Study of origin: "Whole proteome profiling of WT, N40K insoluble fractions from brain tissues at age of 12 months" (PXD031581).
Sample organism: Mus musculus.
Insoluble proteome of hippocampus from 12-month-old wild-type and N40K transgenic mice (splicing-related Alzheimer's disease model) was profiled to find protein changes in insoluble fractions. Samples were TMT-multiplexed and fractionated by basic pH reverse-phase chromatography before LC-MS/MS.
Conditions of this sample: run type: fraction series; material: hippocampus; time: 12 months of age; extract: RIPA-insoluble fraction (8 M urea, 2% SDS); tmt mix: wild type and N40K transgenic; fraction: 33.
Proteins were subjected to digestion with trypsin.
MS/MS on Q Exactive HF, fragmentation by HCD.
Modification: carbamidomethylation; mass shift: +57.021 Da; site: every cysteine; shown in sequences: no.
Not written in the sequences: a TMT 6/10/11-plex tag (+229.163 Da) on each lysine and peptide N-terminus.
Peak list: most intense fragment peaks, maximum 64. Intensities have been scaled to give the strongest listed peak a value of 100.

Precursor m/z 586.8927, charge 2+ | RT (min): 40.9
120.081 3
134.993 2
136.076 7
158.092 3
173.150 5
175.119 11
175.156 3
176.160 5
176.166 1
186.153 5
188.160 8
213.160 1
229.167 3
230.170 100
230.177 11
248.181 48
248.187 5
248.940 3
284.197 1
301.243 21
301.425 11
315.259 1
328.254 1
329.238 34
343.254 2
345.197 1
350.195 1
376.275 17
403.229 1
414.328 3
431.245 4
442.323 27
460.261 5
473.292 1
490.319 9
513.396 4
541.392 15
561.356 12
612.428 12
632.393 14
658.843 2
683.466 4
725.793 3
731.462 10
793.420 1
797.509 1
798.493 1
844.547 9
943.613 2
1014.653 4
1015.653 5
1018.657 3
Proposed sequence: VLVAANK
Conf.: almost certain
Lower-ranked matches: none
Modifications: only the fixed ones
Chemical formula: C48[13C]8H99N11[15N]2O13
Theoretical neutral mass: 1171.7694 Da
Bonds covered: 6 of 6
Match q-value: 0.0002
Neutral mass: 1171.771 Da
Marked peaks:
- 376.275: y1
- 490.319: y2
- 561.356: y3
- 632.393: y4
- 731.462: y5
- 844.547: y6
- 329.238: b1
- 442.323: b2
- 541.392: b3
- 612.428: b4
- 683.466: b5
- 797.509: b6
- 473.292: y2-NH3
- 301.243: a1
- 414.328: a2
- 513.396: a3
- 213.160: internal LV
- 284.197: internal LVA
- 230.170: tag ion